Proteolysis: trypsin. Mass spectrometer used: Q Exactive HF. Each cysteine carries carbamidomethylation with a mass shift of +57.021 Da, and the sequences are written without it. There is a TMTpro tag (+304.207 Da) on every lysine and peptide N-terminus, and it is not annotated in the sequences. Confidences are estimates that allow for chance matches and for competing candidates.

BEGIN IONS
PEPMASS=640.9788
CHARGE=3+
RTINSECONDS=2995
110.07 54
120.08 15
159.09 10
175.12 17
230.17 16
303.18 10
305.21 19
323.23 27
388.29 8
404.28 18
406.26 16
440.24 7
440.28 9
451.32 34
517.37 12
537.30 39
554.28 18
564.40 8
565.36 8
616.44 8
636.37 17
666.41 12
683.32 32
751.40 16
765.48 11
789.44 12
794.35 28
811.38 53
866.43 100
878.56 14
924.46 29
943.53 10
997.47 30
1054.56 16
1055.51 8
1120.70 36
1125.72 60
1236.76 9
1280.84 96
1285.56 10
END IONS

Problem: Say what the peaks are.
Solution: {"866.43": "b5", "110.07": "imm H", "811.38": "y6", "537.30": "b2", "683.32": "y5", "997.47": "b6", "924.46": "y7", "794.35": "y6-NH3", "305.21": "tag ion", "554.28": "y4", "175.12": "y1", "636.37": "b3", "751.40": "b4", "406.26": "b1", "303.18": "y2", "1285.56": "y10", "1055.51": "y8", "440.24": "y3"}

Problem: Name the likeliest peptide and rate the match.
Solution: TMVDDMLQENHQR
Reliability: secure

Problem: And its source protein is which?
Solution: V-type proton ATPase subunit H (Atp6v1h, A0A8I5ZWI2), residues 95 to 107.

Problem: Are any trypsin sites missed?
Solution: None were missed.